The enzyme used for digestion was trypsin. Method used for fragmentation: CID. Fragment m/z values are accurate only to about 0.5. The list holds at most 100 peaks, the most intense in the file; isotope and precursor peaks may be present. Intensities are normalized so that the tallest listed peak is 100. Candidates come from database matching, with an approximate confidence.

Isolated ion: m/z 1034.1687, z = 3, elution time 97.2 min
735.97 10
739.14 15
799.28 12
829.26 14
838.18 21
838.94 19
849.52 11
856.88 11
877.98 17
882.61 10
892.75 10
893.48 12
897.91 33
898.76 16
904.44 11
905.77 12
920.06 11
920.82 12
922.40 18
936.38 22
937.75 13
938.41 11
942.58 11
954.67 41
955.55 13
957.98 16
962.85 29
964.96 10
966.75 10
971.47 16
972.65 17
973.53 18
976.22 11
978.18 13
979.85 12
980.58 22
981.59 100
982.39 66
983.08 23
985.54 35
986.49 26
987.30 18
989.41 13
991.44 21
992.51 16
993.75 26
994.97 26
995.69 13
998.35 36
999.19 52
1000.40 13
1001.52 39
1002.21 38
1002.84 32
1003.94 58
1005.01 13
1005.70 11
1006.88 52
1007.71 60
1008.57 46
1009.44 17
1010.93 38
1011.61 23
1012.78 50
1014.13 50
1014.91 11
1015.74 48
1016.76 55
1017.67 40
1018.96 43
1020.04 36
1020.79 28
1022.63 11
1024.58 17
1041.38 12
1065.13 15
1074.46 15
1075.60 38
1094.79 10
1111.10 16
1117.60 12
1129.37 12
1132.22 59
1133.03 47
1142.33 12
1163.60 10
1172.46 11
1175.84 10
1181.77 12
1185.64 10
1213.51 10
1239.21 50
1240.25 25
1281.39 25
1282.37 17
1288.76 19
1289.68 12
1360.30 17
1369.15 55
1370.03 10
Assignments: {"739.14": "b(5)", "838.18": "b(6)", "849.52": "y(14)++", "897.91": "y(15)++", "954.67": "y(16)++", "1010.93": "y(17)++", "1075.60": "y(18)++", "1132.22": "y(19)++", "1181.77": "y(20)++", "1239.21": "y(21)++", "1369.15": "y(23)++"}
Best match: [+57.0215]-FC[+57.0215]C[+57.0215]VDVLEILPYLSC[+57.0215]LTASDQDRLR
Posterior probability: 35%